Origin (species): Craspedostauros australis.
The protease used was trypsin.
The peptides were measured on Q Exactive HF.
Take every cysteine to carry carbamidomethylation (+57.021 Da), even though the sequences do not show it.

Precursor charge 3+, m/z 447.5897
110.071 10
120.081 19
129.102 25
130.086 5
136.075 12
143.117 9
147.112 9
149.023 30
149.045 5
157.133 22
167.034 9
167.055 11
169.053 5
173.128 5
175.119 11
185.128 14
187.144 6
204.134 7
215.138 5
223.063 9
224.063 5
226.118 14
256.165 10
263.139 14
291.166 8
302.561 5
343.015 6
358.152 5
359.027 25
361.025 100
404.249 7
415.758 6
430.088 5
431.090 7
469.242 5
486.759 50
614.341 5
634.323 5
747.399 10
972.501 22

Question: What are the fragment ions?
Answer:
* 486.759 = y8^2+
* 972.501 = y8
* 157.133 = a2
* 185.128 = b2
* 175.119 = y1
* 747.399 = y6
* 256.165 = b3
* 614.341 = y11^2+

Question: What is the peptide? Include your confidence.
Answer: IAAIPQLSDKER - near certain

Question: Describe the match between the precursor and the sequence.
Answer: With a calculated m/z of 447.5893, the error comes to +1.0 ppm.

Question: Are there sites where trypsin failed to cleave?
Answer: 1, located after K10.

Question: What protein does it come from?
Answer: Uncharacterized protein (CAUS1442_LOCUS3914, A0A7R9WQB8), residues 83 to 94.

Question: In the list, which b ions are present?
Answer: b2 and b3.